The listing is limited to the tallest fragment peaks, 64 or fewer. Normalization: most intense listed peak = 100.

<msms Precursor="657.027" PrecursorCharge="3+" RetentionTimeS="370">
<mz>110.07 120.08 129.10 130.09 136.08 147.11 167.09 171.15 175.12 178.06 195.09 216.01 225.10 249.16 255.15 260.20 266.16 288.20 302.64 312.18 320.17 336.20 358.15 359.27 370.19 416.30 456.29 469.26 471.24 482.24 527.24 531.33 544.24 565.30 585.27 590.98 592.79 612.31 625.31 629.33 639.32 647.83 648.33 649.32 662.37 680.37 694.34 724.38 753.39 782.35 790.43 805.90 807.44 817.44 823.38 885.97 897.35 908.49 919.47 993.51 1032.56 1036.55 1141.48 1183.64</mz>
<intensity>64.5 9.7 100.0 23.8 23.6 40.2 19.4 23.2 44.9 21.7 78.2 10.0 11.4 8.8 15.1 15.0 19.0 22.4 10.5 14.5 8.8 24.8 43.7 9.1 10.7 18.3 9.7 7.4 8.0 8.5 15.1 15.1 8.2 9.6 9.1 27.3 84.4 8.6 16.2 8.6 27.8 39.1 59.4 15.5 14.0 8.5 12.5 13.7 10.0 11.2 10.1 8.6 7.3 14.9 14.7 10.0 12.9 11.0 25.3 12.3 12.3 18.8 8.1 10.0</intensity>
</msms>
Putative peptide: VVHKTDEKIEQSTDVLK, 0.99
Modified residues: none; Chemical formula: C85H145N23O30; Theoretical neutral mass: 1968.0528 Da; Share of listed intensity explained: 34%; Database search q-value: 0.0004; Organism: Brachypodium distachyon; Measured neutral mass: 1968.059 Da; Order not shown by the fragments: T5-D6, E7-K8, S12-D14
Ions assigned:
  110.07 imm(H)
  129.10 y1-H2O
  130.09 y1-NH3
  147.11 y1
  171.15 a2
  260.20 y2
  336.20 b3
  359.27 y3
  469.26 b8^2
  590.98 y15^3
  662.37 y6
  680.37 b6
  753.39 y13^2
  790.43 y7
  805.90 b14^2
  817.44 y14^2
  885.97 y15^2
  919.47 y8
  1032.56 y9

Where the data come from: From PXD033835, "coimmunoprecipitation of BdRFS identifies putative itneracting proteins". Organism of origin: Brachypodium distachyon. Sample conditions: material: leaf; health: healthy; extract: co-immunoprecipitation eluate, in-gel trypsin digest. Digestion: trypsin. The mass spectrometer used was Q Exactive HF, with HCD as the fragmentation method.